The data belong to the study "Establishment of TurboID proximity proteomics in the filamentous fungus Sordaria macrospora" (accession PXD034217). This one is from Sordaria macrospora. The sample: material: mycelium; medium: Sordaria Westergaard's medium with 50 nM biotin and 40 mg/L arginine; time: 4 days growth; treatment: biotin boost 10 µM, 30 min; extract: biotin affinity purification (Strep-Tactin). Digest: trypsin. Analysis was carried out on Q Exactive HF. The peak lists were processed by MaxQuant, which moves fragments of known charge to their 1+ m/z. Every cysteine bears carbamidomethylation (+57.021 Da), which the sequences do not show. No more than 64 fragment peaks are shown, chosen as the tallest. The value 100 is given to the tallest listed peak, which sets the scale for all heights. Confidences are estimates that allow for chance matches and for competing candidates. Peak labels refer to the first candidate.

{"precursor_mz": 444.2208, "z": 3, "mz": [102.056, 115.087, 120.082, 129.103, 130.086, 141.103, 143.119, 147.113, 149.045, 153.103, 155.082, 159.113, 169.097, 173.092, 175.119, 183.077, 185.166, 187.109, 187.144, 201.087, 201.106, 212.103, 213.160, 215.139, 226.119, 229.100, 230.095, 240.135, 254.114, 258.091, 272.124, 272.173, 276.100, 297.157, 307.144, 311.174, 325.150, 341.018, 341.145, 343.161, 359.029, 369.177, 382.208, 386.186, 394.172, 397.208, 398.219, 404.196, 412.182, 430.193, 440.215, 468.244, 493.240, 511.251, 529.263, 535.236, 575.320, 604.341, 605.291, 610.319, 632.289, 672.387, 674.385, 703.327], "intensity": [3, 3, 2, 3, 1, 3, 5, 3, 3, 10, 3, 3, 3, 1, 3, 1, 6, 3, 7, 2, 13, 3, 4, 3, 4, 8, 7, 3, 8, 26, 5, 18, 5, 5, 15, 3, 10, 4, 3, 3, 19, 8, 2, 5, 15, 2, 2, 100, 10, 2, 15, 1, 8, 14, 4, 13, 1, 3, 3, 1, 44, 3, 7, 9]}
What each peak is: 147.11 y1 +K | 307.14 y2 +C | 404.20 y3 +P | 535.24 y4 +M | 632.29 y5 +P | 703.33 y6 +A | 201.09 b2 +EA | 272.12 b3 +A | 343.16 b4 +A | 430.19 b5 +S | 529.26 b6 +V | 129.10 y1-H2O | 130.09 y1-NH3 | 386.19 y3-H2O | 183.08 b2-H2O | 254.11 b3-H2O | 325.15 b4-H2O | 412.18 b5-H2O | 511.25 b6-H2O | 610.32 b7-H2O | 102.06 a1 | 173.09 a2 | 141.10 internal-AP-CO | 159.11 internal-SV-CO | 169.10 internal-AP | 187.11 internal-SV | 201.11 internal-PM-CO | 229.10 internal-PM | 230.10 internal-PC-CO | 258.09 internal-PC
What it could be:
  EAAASVVAPMPCK, probability 99%
Calculated mass: 1329.6421 Da
Matched intensity: 63%
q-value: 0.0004
Organism: Sordaria macrospora
Measured neutral mass: 1329.641 Da
Residues whose order the peaks leave open: E1-A2